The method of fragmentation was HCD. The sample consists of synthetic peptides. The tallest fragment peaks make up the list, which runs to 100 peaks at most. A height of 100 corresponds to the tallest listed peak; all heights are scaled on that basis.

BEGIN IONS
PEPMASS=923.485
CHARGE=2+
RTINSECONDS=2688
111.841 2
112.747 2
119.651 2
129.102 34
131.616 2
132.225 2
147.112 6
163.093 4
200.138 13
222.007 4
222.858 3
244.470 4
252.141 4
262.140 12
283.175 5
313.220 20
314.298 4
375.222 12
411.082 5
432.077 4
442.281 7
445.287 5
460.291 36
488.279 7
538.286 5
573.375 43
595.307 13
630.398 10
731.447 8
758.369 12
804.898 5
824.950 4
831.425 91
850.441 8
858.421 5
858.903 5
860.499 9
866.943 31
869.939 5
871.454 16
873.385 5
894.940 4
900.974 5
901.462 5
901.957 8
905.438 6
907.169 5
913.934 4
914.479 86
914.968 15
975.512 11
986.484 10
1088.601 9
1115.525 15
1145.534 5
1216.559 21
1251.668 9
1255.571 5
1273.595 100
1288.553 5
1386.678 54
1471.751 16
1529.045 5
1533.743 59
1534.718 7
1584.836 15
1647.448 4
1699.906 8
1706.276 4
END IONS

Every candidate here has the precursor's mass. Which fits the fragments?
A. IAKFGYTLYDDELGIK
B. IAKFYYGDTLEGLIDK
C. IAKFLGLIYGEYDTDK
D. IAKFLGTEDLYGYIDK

It is D, IAKFLGTEDLYGYIDK. Matched b and y ions by option: 8 for A, 12 for B, 14 for C and 27 for D.

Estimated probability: 99%
Fragment annotation:
mz,ion
129.102,y1-18
147.112,y1
200.138,int AK
262.140,y2
313.220,b3
375.222,y3
442.281,b4-18
460.291,b4
538.286,y4
573.375,b5
595.307,y5
630.398,b6
731.447,b7
758.369,y6
831.425,y14^2
850.441,b15^2
858.421,y15-17^2
860.499,b8
866.943,y15^2
871.454,y7
914.479,precursor-18^2
914.968,precursor-17^2
975.512,b9
986.484,y8
1088.601,b10
1115.525,y9
1216.559,y10
1251.668,b11
1255.571,y11-18
1273.595,y11
1386.678,y12
1471.751,b13
1533.743,y13
1584.836,b14